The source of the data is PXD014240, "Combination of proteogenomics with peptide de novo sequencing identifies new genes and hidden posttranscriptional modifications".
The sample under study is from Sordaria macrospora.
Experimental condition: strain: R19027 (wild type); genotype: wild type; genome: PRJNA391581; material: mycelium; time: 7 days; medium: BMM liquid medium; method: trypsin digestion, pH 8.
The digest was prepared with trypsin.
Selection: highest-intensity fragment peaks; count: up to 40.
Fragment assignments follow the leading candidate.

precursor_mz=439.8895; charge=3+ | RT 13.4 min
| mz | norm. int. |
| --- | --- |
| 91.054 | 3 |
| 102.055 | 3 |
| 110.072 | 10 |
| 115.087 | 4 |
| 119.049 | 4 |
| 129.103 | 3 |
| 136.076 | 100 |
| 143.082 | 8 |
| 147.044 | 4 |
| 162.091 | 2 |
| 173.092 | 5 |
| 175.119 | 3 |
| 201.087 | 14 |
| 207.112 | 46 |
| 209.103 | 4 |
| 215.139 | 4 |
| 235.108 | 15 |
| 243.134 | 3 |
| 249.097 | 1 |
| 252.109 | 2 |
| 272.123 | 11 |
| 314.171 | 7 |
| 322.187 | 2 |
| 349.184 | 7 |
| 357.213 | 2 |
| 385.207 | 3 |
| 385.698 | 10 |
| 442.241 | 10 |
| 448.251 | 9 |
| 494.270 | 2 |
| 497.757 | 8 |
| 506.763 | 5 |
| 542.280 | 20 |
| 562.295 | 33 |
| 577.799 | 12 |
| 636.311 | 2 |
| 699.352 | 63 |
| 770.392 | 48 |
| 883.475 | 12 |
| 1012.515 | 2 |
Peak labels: Imm-E = 102.055, Imm-H = 110.072, AA-CO internal = 115.087, Imm-Y = 136.076, AA internal = 143.082, AE-CO internal = 173.092, y1 = 175.119, AE internal = 201.087, a2 = 207.112, AH internal = 209.103, EI-CO internal = 215.139, b2 = 235.108, EI internal = 243.134, HN internal = 252.109, AAE internal = 272.123, AEI internal = 314.171, IAH internal = 322.187, y3 = 349.184, AAEI internal = 385.207, y7++ = 385.698, y8++ = 442.241, y4 = 448.251, y9-H2O++ = 497.757, y9++ = 506.763, y10++ = 542.280, y5 = 562.295, y11++ = 577.799, y6 = 699.352, y7 = 770.392, y8 = 883.475, y9 = 1012.515
Best hit: YAAEIAHNVSSR (99%)
Molecular formula: C56H88N18O19 | Calculated mass: 1316.6473 Da | Error: -0.5 ppm | Explained intensity: 95% | Protein: 60S ribosomal protein L32 (SMACR_01898, A0A8S9A0Z9) | Protein positions: 93-104 | Protein's organism: Sordaria macrospora | Termini: one end was not made by the enzyme